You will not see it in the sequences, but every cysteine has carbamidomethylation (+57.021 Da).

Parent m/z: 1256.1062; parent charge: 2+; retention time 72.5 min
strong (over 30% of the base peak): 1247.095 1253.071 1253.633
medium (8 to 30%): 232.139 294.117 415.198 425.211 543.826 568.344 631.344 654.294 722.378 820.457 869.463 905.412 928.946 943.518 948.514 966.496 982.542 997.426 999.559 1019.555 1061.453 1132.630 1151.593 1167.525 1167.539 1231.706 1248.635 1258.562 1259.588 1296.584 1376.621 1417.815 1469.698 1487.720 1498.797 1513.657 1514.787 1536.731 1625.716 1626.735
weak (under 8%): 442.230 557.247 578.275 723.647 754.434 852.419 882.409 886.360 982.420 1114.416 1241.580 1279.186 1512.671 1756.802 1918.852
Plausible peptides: {"LLNINGNFISEEGIDEVNDMFK": "good"}
Formula: C110H171N27O38S; Precursor error: -0.8 ppm; Explained intensity: 28%; Bond coverage: 8 of 21; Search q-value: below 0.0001; Observed mass: 2510.198 Da
Ion assignments: 654.294: y5, 882.409: y7, 997.426: y8, 1167.539: y10, 1296.584: y11, 1512.671: y13, 1625.716: y14, 568.344: b5, 999.559: b9, 1514.787: b14, 722.378: b7-NH3, 869.463: b8-NH3, 982.542: b9-NH3, 1247.095: precursor-H2O^2+

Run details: The sample was obtained from Arabidopsis thaliana. The sample: extract: IgG bead affinity purification, in-gel tryptic digest. Cleaved with trypsin. Measured on maXis.